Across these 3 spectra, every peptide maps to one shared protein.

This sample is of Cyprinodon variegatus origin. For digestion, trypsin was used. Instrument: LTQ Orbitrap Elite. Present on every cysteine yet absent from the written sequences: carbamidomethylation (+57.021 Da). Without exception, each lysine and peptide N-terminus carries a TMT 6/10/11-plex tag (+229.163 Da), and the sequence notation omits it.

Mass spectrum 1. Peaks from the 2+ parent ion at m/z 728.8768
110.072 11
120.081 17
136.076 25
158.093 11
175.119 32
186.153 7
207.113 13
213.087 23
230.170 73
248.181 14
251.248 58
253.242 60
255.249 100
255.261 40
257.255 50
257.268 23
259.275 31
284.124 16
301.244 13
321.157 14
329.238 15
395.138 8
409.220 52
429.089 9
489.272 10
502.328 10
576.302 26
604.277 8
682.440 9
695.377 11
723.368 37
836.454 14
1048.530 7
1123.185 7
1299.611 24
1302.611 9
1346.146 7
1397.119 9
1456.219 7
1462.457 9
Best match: VCSFLPDAYR
Estimated probability: 99%
Lower-ranked matches: none
Identified fragments:
110.072 11 n/a
120.081 17 imm(F)
136.076 25 imm(Y)
158.093 11 y1-NH3
175.119 32 y1
186.153 7 n/a
207.113 13 n/a
213.087 23 n/a
230.170 73 intact tag
248.181 14 n/a
251.248 58 n/a
253.242 60 n/a
255.249 100 n/a
255.261 40 n/a
257.255 50 n/a
257.268 23 n/a
259.275 31 n/a
284.124 16 internal-PDA
301.244 13 a1
321.157 14 y2-NH3
329.238 15 b1
395.138 8 internal-CSF
409.220 52 y3
429.089 9 n/a
489.272 10 b2
502.328 10 n/a
576.302 26 b3
604.277 8 y5-NH3
682.440 9 n/a
695.377 11 a4
723.368 37 b4
836.454 14 b5
1048.530 7 b7
1123.185 7 n/a
1299.611 24 n/a
1302.611 9 n/a
1346.146 7 n/a
1397.119 9 n/a
1456.219 7 n/a
1462.457 9 n/a

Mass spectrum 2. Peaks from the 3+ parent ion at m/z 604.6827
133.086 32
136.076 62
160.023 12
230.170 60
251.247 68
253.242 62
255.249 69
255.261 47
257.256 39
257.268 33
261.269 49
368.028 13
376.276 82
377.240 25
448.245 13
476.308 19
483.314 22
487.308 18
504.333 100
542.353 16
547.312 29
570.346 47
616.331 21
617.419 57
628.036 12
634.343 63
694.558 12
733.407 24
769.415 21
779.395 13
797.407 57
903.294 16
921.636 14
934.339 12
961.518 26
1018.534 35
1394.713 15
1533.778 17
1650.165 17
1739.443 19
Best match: M[Oxidation]AVSYIDGILQK
Estimated probability: 99%
Lower-ranked matches: none
Identified fragments:
133.086 32 n/a
136.076 62 imm(Y)
160.023 12 n/a
230.170 60 intact tag
251.247 68 n/a
253.242 62 n/a
255.249 69 n/a
255.261 47 n/a
257.256 39 n/a
257.268 33 n/a
261.269 49 n/a
368.028 13 n/a
376.276 82 y1
377.240 25 n/a
448.245 13 b2
476.308 19 n/a
483.314 22 b3-CH4SO
487.308 18 y2-NH3
504.333 100 y2
542.353 16 n/a
547.312 29 b3
570.346 47 b4-CH4SO
616.331 21 b4-H2O
617.419 57 y3
628.036 12 n/a
634.343 63 b4
694.558 12 n/a
733.407 24 b5-CH4SO
769.415 21 a5
779.395 13 b5-H2O
797.407 57 b5
903.294 16 n/a
921.636 14 n/a
934.339 12 n/a
961.518 26 b7-CH4SO
1018.534 35 n/a
1394.713 15 n/a
1533.778 17 n/a
1650.165 17 n/a
1739.443 19 n/a

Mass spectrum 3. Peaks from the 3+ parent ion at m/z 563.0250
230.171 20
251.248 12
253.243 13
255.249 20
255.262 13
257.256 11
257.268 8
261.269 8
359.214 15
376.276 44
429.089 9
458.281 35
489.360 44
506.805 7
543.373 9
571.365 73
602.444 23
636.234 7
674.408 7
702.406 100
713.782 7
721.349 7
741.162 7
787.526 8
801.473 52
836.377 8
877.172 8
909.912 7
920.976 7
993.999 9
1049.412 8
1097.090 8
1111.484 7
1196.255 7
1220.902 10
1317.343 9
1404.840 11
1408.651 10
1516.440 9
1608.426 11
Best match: EVLMVVGQLLK
Estimated probability: 99%
Lower-ranked matches: none
Identified fragments:
230.171 20 intact tag
251.248 12 n/a
253.243 13 n/a
255.249 20 n/a
255.262 13 n/a
257.256 11 n/a
257.268 8 n/a
261.269 8 n/a
359.214 15 b1
376.276 44 y1
429.089 9 n/a
458.281 35 b2
489.360 44 y2
506.805 7 n/a
543.373 9 a3
571.365 73 b3
602.444 23 y3
636.234 7 n/a
674.408 7 a4
702.406 100 b4
713.782 7 n/a
721.349 7 n/a
741.162 7 n/a
787.526 8 y5
801.473 52 b5
836.377 8 n/a
877.172 8 n/a
909.912 7 n/a
920.976 7 n/a
993.999 9 n/a
1049.412 8 n/a
1097.090 8 n/a
1111.484 7 n/a
1196.255 7 n/a
1220.902 10 n/a
1317.343 9 n/a
1404.840 11 n/a
1408.651 10 n/a
1516.440 9 n/a
1608.426 11 n/a

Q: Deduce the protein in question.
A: Prosaposin (A0A3Q2CDA2).

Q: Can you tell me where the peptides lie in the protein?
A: EVLMVVGQLLK (66-76), MAVSYIDGILQK (427-438), VCSFLPDAYR (452-461).

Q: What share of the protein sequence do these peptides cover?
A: That is 33 of 537 residues, so 6%.